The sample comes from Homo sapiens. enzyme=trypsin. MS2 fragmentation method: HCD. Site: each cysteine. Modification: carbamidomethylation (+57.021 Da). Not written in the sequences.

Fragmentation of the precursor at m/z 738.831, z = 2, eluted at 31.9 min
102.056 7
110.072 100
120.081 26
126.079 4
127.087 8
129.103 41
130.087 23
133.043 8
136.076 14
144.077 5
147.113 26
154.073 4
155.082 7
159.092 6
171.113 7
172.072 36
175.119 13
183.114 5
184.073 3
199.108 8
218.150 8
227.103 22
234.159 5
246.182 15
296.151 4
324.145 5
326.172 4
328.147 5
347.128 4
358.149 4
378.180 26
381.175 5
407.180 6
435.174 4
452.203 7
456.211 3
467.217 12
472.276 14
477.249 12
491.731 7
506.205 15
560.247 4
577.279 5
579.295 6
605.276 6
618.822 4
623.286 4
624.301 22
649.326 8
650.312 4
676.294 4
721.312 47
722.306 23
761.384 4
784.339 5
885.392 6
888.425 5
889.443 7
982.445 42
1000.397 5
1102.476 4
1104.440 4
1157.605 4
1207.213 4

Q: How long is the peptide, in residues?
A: 11 residues in total.

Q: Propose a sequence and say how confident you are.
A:
  (+43.01)-QWHPTCFVCAK - very high

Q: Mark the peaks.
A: 110.072 is immonium H, 982.445 is y8, 129.103 is y1-H2O, 172.072 is b1, 378.180 is y3, 120.081 is immonium F, 147.113 is y1, 130.087 is y1-NH3, 506.205 is internal PTCF, 477.249 is y4, 467.217 is a3, 133.043 is immonium C(cam), 218.150 is y2, 199.108 is internal PT, 171.113 is internal PT-CO, 491.731 is y8 2+, 885.392 is y7, 159.092 is immonium W, 605.276 is internal PTCFV, 324.145 is internal WH, 784.339 is y6, 1000.397 is b7, 144.077 is a1, 1102.476 is y9-NH3, 358.149 is b2, 296.151 is internal WH-CO, 560.247 is y9 2+, 676.294 is b5-NH3

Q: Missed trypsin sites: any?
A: None were missed.

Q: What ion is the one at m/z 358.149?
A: The peak at m/z 358.149 is assigned to b2, which represents the first 2 residues (QW), charge 1+.